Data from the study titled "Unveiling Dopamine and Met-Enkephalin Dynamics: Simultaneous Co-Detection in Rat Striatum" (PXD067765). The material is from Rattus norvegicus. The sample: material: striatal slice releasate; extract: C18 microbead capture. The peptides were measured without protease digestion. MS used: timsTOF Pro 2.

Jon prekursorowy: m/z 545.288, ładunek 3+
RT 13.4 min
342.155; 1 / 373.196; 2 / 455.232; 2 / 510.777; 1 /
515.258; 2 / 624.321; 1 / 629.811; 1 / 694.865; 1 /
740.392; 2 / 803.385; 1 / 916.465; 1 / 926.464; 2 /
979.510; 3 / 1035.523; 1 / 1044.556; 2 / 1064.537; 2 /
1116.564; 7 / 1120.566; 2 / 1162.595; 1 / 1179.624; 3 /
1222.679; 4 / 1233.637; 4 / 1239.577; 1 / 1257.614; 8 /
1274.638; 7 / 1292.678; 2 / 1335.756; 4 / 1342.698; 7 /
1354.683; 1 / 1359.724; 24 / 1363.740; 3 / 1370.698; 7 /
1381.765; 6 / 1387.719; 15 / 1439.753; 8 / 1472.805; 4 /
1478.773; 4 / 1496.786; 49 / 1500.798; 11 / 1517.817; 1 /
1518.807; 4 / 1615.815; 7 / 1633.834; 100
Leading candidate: HGFLPRHRDTGILD, probability 99%
PTMs: none
Molecular formula: C72H112N24O20
Calculated mass: 1632.8485 Da
Intensity explained: 81%
Bond coverage: 9 of 13
Measured neutral mass: 1632.842 Da
Residues whose order the peaks leave open: P5-R6, H7-D9, T10-G11
Labelled peaks:
342.155; 1 b3 / 373.196; 2 n/a / 455.232; 2 b4 / 510.777; 1 n/a /
515.258; 2 n/a / 624.321; 1 n/a / 629.811; 1 n/a / 694.865; 1 n/a /
740.392; 2 y13-NH3²⁺ / 803.385; 1 n/a / 916.465; 1 n/a / 926.464; 2 y8 /
979.510; 3 n/a / 1035.523; 1 n/a / 1044.556; 2 n/a / 1064.537; 2 y9-H2O /
1116.564; 7 b9 / 1120.566; 2 n/a / 1162.595; 1 y10-NH3 / 1179.624; 3 y10 /
1222.679; 4 n/a / 1233.637; 4 n/a / 1239.577; 1 n/a / 1257.614; 8 b11-NH3 /
1274.638; 7 b11 / 1292.678; 2 y11 / 1335.756; 4 n/a / 1342.698; 7 n/a /
1354.683; 1 n/a / 1359.724; 24 a12 / 1363.740; 3 n/a / 1370.698; 7 b12-NH3 /
1381.765; 6 n/a / 1387.719; 15 b12 / 1439.753; 8 y12 / 1472.805; 4 a13 /
1478.773; 4 y13-H2O / 1496.786; 49 y13 / 1500.798; 11 b13 / 1517.817; 1 n/a /
1518.807; 4 n/a / 1615.815; 7 n/a / 1633.834; 100 precursor